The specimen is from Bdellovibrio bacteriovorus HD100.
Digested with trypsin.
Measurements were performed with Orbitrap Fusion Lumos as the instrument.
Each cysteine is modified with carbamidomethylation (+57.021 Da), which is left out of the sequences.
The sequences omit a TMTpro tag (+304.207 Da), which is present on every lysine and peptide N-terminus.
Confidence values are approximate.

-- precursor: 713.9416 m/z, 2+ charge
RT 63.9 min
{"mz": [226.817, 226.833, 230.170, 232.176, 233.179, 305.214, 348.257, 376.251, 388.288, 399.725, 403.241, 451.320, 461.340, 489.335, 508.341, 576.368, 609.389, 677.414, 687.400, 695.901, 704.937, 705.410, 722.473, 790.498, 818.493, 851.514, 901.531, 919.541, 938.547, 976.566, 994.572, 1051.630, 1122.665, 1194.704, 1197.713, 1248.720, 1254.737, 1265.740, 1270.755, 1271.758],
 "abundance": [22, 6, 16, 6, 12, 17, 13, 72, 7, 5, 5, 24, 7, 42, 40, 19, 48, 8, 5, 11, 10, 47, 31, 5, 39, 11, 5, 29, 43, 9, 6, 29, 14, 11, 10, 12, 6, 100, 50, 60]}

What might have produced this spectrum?
AISELTGK [very high, 99%]

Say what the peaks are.
305.214 [intact tag] | 348.257 [a1] | 376.251 [b1] | 451.320 [y1] | 461.340 [a2] | 489.335 [b2] | 508.341 [y2] | 576.368 [b3] | 609.389 [y3] | 677.414 [a4] | 687.400 [b4-H2O] | 704.937 [precursor-H2O²⁺] | 705.410 [b4] | 722.473 [y4] | 790.498 [a5] | 818.493 [b5] | 851.514 [y5] | 901.531 [b6-H2O] | 919.541 [b6] | 938.547 [y6] | 976.566 [b7] | 1051.630 [y7]

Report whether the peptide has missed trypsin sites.
There are none.

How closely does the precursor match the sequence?
The theoretical m/z is 713.9417, which gives an error of -0.1 ppm.